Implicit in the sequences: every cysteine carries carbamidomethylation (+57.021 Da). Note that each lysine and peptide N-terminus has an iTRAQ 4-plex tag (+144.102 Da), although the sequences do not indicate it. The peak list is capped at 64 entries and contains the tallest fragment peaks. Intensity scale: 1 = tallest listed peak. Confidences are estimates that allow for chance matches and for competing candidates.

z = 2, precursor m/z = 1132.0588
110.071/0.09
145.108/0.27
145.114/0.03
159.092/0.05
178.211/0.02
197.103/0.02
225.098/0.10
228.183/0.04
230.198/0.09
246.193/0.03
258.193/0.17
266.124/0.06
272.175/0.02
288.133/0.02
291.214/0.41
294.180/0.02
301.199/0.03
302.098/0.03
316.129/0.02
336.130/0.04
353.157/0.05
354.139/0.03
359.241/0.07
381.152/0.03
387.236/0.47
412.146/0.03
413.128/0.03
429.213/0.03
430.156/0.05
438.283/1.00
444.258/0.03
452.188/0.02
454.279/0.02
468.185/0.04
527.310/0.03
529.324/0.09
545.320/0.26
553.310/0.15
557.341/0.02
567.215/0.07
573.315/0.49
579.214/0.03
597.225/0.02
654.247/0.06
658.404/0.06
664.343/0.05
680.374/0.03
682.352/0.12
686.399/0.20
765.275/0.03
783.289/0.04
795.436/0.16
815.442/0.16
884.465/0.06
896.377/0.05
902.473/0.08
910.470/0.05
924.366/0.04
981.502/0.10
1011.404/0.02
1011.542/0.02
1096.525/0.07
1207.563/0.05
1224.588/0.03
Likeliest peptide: IEWLESHQDADIEDFK
Posterior probability: 0.99
Molecular formula: C96[13C]6H151N23[15N]2O33; Monoisotopic mass: 2262.1048 Da; Precursor mass error: -0.8 ppm; Matched intensity: 86%; From protein: Endoplasmic reticulum chaperone BiP (Hspa5, P20029); Species: Mus musculus; Neutral mass: 2262.103 Da; Residues the ladder does not order: none
Fragment matches:
291.214,y1
438.283,y2
553.310,y3
682.352,y4
795.436,y5
910.470,y6
981.502,y7
1096.525,y8
1224.588,y9
258.193,b1
387.236,b2
573.315,b3
686.399,b4
815.442,b5
902.473,b6
664.343,y4-H2O
1207.563,y9-NH3
884.465,b6-H2O
230.198,a1
359.241,a2
545.320,a3
658.404,a4
197.103,SH-CO internal
225.098,SH internal
266.124,HQ internal
288.133,EW-CO internal
302.098,DAD internal
316.129,EW internal
336.130,ESH-H2O internal
353.157,SHQ internal
354.139,ESH internal
381.152,HQD internal
429.213,EWL internal
430.156,QDAD internal
452.188,HQDA internal
468.185,SHQD internal
110.071,immonium H
159.092,immonium W
145.108,whole tag

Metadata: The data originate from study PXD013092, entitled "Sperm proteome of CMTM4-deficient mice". The sample is from Mus musculus. Sample details: material: sperm; itraq mix: Cmtm4 knockout and wild type. Enzyme used for proteolysis: trypsin. The instrument used was Q Exactive.